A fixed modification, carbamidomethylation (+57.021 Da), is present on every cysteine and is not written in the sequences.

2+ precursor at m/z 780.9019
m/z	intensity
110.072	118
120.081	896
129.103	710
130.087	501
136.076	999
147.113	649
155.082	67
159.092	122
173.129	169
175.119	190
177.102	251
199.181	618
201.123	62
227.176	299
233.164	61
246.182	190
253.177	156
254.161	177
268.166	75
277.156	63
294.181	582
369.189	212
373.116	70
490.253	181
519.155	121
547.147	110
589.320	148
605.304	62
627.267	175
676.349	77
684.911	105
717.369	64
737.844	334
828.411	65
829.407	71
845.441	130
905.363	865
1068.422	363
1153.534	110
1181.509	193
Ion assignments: y1 +K = 147.113; y2 +V = 246.182; y4 +ED = 490.253; y5 +V = 589.320; y7 +QQ = 845.441; b2 +LL = 227.176; y1-H2O = 129.103; y1-NH3 = 130.087; y7-NH3 = 828.411; a2 = 199.181
Candidates: {"LLECTVQQVEDVK": "confident"}
Elemental formula: C66H113N17O24S | Error: +1.8 ppm | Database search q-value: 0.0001

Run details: Sample source (organism): Arabidopsis thaliana. Digestion protease: trypsin. The instrument was Q Exactive.